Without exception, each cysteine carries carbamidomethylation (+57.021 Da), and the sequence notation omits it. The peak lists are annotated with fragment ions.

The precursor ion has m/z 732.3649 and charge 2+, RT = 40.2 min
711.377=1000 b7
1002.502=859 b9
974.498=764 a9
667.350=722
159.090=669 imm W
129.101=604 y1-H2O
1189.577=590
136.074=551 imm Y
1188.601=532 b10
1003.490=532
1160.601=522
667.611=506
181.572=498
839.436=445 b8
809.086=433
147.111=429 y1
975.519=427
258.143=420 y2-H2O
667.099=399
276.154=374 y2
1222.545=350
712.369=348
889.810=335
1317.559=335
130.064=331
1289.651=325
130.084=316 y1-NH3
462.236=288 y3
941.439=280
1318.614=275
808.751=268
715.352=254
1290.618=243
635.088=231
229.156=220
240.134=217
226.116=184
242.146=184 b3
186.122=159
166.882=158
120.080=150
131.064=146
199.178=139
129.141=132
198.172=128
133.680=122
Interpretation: AGIPRTDQYWEK (confidence 99%)
Precursor error: -3.6 ppm; Bonds covered: 6 of 11; Source protein: Cathepsin B (CTSB, P07858); Species: Homo sapiens; Measured neutral mass: 1462.715 Da; Order not shown by the fragments: A1-I3, P4-D7

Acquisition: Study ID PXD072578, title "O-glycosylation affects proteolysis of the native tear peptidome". The sample under study is from Homo sapiens. Conditions of this sample: material: tear fluid; extract: endogenous peptides (10 kDa filtrate). Enzyme: none (no digestion step). Mass spectrometer: Orbitrap Eclipse. Fragmentation method: HCD.